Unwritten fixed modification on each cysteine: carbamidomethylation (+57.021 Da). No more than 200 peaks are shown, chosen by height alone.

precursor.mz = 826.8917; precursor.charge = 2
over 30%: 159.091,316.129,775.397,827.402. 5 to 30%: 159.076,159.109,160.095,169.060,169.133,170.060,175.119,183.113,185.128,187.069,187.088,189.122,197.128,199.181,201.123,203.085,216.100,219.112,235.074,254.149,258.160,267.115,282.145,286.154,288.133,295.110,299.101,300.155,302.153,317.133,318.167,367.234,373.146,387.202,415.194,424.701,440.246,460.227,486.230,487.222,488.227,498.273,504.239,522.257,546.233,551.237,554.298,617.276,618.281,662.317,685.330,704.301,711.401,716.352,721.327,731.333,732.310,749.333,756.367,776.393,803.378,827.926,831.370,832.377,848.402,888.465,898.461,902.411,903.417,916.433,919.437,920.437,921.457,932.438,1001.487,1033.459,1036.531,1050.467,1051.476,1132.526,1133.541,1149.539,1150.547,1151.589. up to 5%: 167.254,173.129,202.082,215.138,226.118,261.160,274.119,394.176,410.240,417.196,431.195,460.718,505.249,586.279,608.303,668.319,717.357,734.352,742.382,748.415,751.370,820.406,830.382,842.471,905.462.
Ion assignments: immonium W at 159.09 | immonium W+i at 160.10 | y2 at 189.12 | int(GPV) at 254.15 | a2 at 267.12 | b2 at 295.11 | y3-H2O at 300.16 | int(VAM) at 302.15 | y3 at 318.17 | int(PVVA) at 367.23 | int(VWE) at 415.19 | int(MVW) at 417.20 | y4-H2O at 486.23 | int(PVVAM) at 498.27 | y4 at 504.24 | int(MVWE) at 546.23 | y6-H2O at 716.35 | y6-H2O+i at 717.36 | a7 at 721.33 | b7-NH3 at 732.31 | y6 at 734.35 | b7 at 749.33 | a8 at 820.41 | b8-H2O at 830.38 | b8-NH3 at 831.37 | b8-NH3+i at 832.38 | b8 at 848.40 | b9-NH3 at 902.41 | b9-NH3+i at 903.42 | b9 at 919.44 | b9+i at 920.44 | b10-NH3 at 1033.46 | b10 at 1050.47 | b10+i at 1051.48 | b11-NH3 at 1132.53 | b11 at 1149.54 | b11+i at 1150.55
Leading candidate: YMNSGPVVAMVWEGL
Match probability: 99%
Modified residues: none
Formula: C75H113N17O21S2
Calculated monoisotopic mass: 1651.7738 Da
Error: -3.0 ppm
Bonds covered: 8 of 14
Source protein: Nucleoside diphosphate kinase (LOC100765627, G3HBD3)
Location: 67-81
Protein's organism: Cricetulus griseus
Neutral mass: 1651.769 Da
Peptide ends: one end was not made by the enzyme

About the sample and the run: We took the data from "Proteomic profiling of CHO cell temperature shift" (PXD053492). organism=Cricetulus griseus. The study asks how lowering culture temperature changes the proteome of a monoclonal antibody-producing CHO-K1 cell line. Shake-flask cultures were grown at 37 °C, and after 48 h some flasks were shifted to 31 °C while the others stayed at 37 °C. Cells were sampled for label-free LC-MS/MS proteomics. Cleaved with trypsin. Fragmentation: HCD; instrument: Orbitrap Eclipse.